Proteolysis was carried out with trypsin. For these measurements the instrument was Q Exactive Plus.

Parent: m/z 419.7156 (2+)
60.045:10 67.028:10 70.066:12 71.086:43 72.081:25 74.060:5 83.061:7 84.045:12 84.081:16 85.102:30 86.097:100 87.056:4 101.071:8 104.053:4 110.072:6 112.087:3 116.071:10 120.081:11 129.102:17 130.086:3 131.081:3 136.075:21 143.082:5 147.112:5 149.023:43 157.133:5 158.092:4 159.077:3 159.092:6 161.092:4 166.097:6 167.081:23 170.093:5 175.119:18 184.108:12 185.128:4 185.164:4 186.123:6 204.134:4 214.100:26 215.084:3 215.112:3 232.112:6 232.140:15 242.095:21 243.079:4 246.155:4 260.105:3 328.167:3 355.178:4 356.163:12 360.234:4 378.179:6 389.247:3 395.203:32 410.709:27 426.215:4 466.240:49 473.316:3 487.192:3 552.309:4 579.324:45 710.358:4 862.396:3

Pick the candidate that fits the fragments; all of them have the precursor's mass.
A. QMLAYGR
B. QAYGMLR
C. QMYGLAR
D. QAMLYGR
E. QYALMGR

A. Count of matched b and y ions: 7 for A, 2 for B, 5 for C, 4 for D and 3 for E.

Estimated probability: 0.99
Matched peaks: 175.119 y1; 232.140 y2; 395.203 y3; 466.240 y4; 579.324 y5; 710.358 y6; 260.105 b2; 158.092 y1-NH3; 215.112 y2-NH3; 378.179 y3-NH3; 242.095 b2-H2O; 243.079 b2-NH3; 355.178 b3-H2O; 356.163 b3-NH3; 426.215 b4-H2O; 101.071 a1; 232.112 a2; 410.709 p-H2O++; 157.133 int(LA-CO); 185.128 int(LA); 84.045 imm(Q-NH3); 86.097 imm(L/I); 104.053 imm(M); 112.087 imm(R-NH3); 136.075 imm(Y)